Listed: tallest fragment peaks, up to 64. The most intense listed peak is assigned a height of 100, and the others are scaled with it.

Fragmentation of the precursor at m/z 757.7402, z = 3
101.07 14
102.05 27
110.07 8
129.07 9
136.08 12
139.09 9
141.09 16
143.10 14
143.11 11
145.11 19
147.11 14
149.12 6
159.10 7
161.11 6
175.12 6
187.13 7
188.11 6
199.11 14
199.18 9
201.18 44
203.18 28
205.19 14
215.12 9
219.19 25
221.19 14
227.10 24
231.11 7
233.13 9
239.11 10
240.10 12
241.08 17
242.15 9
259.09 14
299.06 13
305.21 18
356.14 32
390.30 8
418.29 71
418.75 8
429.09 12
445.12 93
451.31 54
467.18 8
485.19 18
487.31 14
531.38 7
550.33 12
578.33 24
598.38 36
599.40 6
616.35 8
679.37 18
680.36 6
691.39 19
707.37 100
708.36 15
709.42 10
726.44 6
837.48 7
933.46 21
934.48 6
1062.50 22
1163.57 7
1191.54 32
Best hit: [iTRAQ8plex]-LC[Carbamidomethyl]EPEEELLQQFK[iTRAQ8plex]
How sure: almost certain
Modified residues: an iTRAQ 8-plex tag on the N-terminus, carbamidomethylation on C2 and an iTRAQ 8-plex tag on K13; Calculated mass: 2270.2078 Da; Mass error: -4.0 ppm; Intensity explained: 47%; Bond coverage: 9 of 12; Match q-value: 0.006; Protein match: Inner nuclear membrane protein Man1 (Lemd3, A0A8I6GK62); Location: 450-462; Order not fixed by the main ion series: P4-E5, L8-Q10
Peaks accounted for: 101.07 = immonium Q; 102.05 = immonium E; 305.21 = tag ion; 356.14 = int(EPE); 390.30 = a1; 418.29 = b1; 451.31 = y1; 485.19 = int(EPEE); 550.33 = a2; 578.33 = b2; 598.38 = y2; 599.40 = y2 isotope; 679.37 = a3; 707.37 = b3; 708.36 = b3 isotope; 709.42 = y3-NH3; 726.44 = y3; 933.46 = b5; 934.48 = b5 isotope; 1062.50 = b6; 1191.54 = b7

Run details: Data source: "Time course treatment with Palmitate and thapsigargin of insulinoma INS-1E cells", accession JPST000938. Species of origin: Rattus rattus. Conditions of this sample: material: INS-1E insulinoma cells; strain: INS-1E. Digestion was done with trypsin. Spectra were recorded on LTQ Orbitrap Velos using HCD fragmentation.